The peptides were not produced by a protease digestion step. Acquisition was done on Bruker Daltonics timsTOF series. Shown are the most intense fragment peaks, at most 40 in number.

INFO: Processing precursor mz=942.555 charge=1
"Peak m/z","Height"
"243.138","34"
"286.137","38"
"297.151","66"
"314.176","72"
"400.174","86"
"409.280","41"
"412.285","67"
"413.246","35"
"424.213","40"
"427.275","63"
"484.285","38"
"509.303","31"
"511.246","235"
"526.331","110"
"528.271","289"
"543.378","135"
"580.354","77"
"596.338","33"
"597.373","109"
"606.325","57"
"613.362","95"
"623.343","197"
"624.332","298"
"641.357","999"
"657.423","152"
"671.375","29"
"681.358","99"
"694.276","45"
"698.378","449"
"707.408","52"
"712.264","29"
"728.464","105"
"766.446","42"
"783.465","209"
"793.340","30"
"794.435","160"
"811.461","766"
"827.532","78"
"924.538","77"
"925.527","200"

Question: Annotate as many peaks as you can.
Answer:
543.378: y5
657.423: y6
728.464: y7
827.532: y8
286.137: b3
400.174: b4
528.271: b5
641.357: b6
698.378: b7
811.461: b8
511.246: b5-NH3
623.343: b6-H2O
624.332: b6-NH3
681.358: b7-NH3
794.435: b8-NH3
613.362: a6
783.465: a8
924.538: parent-H2O
925.527: parent-NH3
314.176: internal-ANK
412.285: internal-KIGI
413.246: internal-VANK

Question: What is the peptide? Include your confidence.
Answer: DVANKIGII (prob. 99%)

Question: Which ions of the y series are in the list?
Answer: y5, y6, y7 and y8.

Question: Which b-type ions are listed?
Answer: b3, b4, b5, b6, b7 and b8.

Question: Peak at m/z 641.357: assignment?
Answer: m/z: 641.357 | Ion: b6 | Description: the first 6 residues (DVANKI), charge 1+

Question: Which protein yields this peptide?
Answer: Large ribosomal subunit protein uL23 (RPL23A, P62750), residues 148 to 156.